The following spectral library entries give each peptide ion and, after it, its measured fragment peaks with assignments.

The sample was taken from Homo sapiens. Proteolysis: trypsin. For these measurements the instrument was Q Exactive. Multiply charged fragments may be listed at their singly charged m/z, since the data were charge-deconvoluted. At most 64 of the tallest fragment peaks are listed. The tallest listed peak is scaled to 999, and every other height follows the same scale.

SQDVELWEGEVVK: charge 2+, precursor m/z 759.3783
    101.07: 119 "Imm-Q"
    102.06: 103 "Imm-E"
    105.07: 576
    110.07: 107
    120.08: 178
    129.10: 696 "y1-H2O"
    130.09: 282 "y1-NH3"
    136.08: 292
    147.11: 472 "y1"
    157.10: 106
    159.09: 204 "Imm-W"
    171.15: 124
    173.13: 73
    175.12: 368
    181.06: 363
    183.15: 120
    187.11: 154
    198.09: 73 "b2-H2O"
    199.07: 172 "b2-NH3"
    199.18: 359
    201.12: 126
    215.10: 135
    216.10: 889 "b2"
    226.12: 110
    227.18: 99
    229.12: 164
    242.15: 88
    244.09: 136
    246.18: 133 "y2"
    260.20: 170
    279.13: 83
    286.14: 108 "int(GEV)"
    314.10: 326 "b3-NH3"
    331.13: 999 "b3"
    337.15: 349
    342.20: 79 "int(VEL)"
    344.15: 104 "int(DVE)"
    345.25: 107 "y3"
    402.20: 125
    402.25: 360
    408.22: 80
    421.14: 96
    436.22: 116
    531.31: 240 "y5"
    599.28: 86
    616.29: 143
    630.32: 95
    652.42: 111
    658.32: 116
    660.36: 233 "y6"
    674.28: 108
    680.33: 547
    694.34: 111
    699.42: 80
    700.42: 194
    742.34: 93
    830.41: 86
    846.43: 471 "y7"
    927.48: 236
    959.52: 237 "y8"
    1088.56: 259 "y9"
    1302.67: 82 "y11"
    1343.63: 84
    1501.67: 93
Probability: 0.99

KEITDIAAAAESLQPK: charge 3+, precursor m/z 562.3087
    101.07: 149 "Imm-Q"
    102.06: 158 "Imm-E"
    104.05: 140
    110.07: 166
    115.09: 258
    120.08: 285
    129.10: 896 "y1-H2O"
    130.09: 189 "y1-NH3"
    136.08: 999
    141.10: 82
    143.08: 235
    143.12: 78
    147.11: 331 "y1"
    157.10: 186
    157.13: 99
    159.09: 243
    169.10: 95
    171.08: 108
    173.09: 87
    173.13: 406
    175.12: 227
    185.13: 83
    199.18: 112
    201.09: 115
    201.12: 304
    205.10: 144
    207.11: 310
    217.14: 106
    219.08: 141
    221.13: 182
    223.11: 76
    226.16: 127 "y2-H2O"
    228.13: 91
    229.12: 71
    233.09: 156
    235.11: 158
    244.17: 736 "y2"
    247.08: 108
    251.10: 112
    258.11: 141
    316.15: 122
    329.18: 73 "int(SLQ)"
    354.21: 93 "y3-H2O"
    355.20: 167 "y3-NH3"
    372.22: 81 "y3"
    430.28: 109
    484.32: 142
    485.31: 70 "y4"
    543.37: 132
    572.34: 249 "y5"
    587.31: 210 "b5"
    606.27: 105
    652.42: 403
    658.39: 137
    700.39: 196 "b6"
    701.39: 297 "y6"
    771.42: 287 "b7"
    772.42: 343 "y7"
    842.46: 275 "b8"
    844.47: 221
    876.51: 140
    914.50: 82 "y9"
    978.48: 218
    1334.65: 108
Probability: 0.99

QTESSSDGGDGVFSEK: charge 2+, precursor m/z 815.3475
    101.07: 169 "a1"
    102.06: 488 "Imm-E"
    120.08: 382 "Imm-F"
    126.05: 118
    129.07: 144
    129.10: 747 "y1-H2O"
    130.09: 327 "y1-NH3"
    136.08: 403
    138.06: 222
    140.07: 286
    147.11: 534 "y1"
    157.06: 118
    171.08: 185
    175.12: 342
    184.11: 194
    185.09: 391
    186.12: 157
    189.09: 105
    195.08: 218
    199.07: 254
    202.12: 131 "a2"
    204.13: 437
    212.10: 411 "b2-H2O"
    213.09: 440 "b2-NH3"
    217.08: 190
    230.11: 340 "b2"
    233.16: 232
    258.14: 213 "y2-H2O"
    261.16: 395
    270.14: 117
    276.15: 265 "y2"
    318.14: 115
    324.12: 311
    334.14: 225
    341.15: 230 "b3-H2O"
    342.13: 266 "b3-NH3"
    363.19: 426 "y3"
    367.20: 999
    410.17: 103
    413.21: 318
    431.23: 377
    468.25: 513
    481.21: 120
    510.26: 569 "y4"
    555.28: 671
    584.31: 140
    611.29: 185
    613.30: 114
    630.37: 104
    644.36: 147
    666.35: 431 "y6"
    702.35: 253
    703.26: 107
    703.70: 167
    717.26: 173 "b7-H2O"
    735.34: 473
    751.36: 109
    797.41: 210
    895.41: 490 "y9"
    1010.46: 197
    1097.46: 264 "y11"
    1184.49: 149
    1271.52: 151
    1611.68: 517
Probability: 0.99

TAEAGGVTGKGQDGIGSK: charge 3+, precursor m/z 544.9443
    101.07: 153 "Imm-Q"
    102.06: 153 "Imm-E"
    107.97: 56
    110.07: 69
    116.07: 44
    120.07: 115
    127.09: 55
    129.10: 468 "y1-H2O"
    130.09: 69 "y1-NH3"
    136.08: 999
    143.12: 92
    145.10: 801 "a2"
    147.11: 198 "y1"
    155.08: 96 "b2-H2O"
    157.10: 42
    169.10: 46
    171.11: 49
    173.09: 495 "b2"
    173.13: 82
    175.12: 256
    183.08: 55
    186.09: 58 "int(AGG)"
    186.12: 102
    199.18: 42
    201.09: 54
    201.12: 67
    203.10: 41
    212.10: 43
    214.12: 49 "int(GGV)"
    231.10: 53
    234.14: 67 "y2"
    235.14: 840
    263.14: 117
    267.11: 65
    276.17: 64
    291.17: 161 "y3"
    302.14: 55 "b3"
    303.18: 53
    315.13: 37 "int(EAGG)"
    315.17: 55 "int(GGVT)"
    368.19: 53
    452.19: 56
    461.27: 82 "y5"
    473.75: 41 "y10++"
    567.29: 48
    576.30: 39 "y6"
    654.32: 53
    711.35: 237
    721.86: 48 "y16-H2O++"
    730.87: 49 "y16++"
    732.37: 45
    761.38: 137 "y8"
    789.39: 129
    808.36: 55
    825.38: 767
    924.46: 49
    946.49: 51 "y10"
    1029.53: 47 "y11-H2O"
    1047.53: 76
    1047.54: 119 "y11"
    1069.53: 100
    1072.50: 73
    1260.65: 130 "y14"
    1331.69: 109 "y15"
Probability: 0.99